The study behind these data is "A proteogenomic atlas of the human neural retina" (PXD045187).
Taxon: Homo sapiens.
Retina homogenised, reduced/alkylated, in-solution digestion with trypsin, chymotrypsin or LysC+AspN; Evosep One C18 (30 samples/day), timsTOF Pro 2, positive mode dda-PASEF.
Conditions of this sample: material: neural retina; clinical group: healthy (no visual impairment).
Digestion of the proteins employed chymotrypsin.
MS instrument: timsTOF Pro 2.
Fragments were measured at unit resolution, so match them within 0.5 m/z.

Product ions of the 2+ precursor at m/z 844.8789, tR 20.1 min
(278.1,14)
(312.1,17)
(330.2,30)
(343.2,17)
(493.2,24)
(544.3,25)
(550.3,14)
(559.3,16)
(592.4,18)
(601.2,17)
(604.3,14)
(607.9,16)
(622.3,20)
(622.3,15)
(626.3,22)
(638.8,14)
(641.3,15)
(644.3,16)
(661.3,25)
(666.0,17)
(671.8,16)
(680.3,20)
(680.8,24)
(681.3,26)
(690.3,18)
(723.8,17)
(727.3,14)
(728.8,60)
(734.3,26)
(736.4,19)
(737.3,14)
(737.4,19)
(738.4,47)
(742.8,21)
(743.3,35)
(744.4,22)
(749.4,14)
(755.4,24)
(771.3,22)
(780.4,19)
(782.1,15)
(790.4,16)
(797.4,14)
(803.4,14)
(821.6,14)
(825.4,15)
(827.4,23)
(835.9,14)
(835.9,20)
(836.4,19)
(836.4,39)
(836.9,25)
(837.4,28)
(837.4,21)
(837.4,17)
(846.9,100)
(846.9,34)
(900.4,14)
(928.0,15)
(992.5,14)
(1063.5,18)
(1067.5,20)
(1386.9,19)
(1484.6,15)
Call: DVDYEKNAKGSNYW
Match probability: 0.99
Molecular formula: C75H105N19O26
Monoisotopic mass: 1687.7478 Da
Intensity explained: 23%
Cleavages seen: 6 of 13
From protein: Protein disulfide-isomerase A3 (PDIA3, P30101)
Protein positions: 266-279
Organism: Homo sapiens
Observed mass: 1687.743 Da
Order taken from the database: D1-D3, K6-N7, A8-K9, G10-Y13
Identified fragments:
ion	m/z
b3-H2O	312.1
b3	330.2
b4	493.2
b5-H2O	604.3
b5	622.3
y5	626.3
y11 2+	680.3
y12-H2O 2+	728.8
y6-H2O	736.4
y7	825.4
precursor-H2O 2+	835.9
b9	1063.5
y9	1067.5
b13	1484.6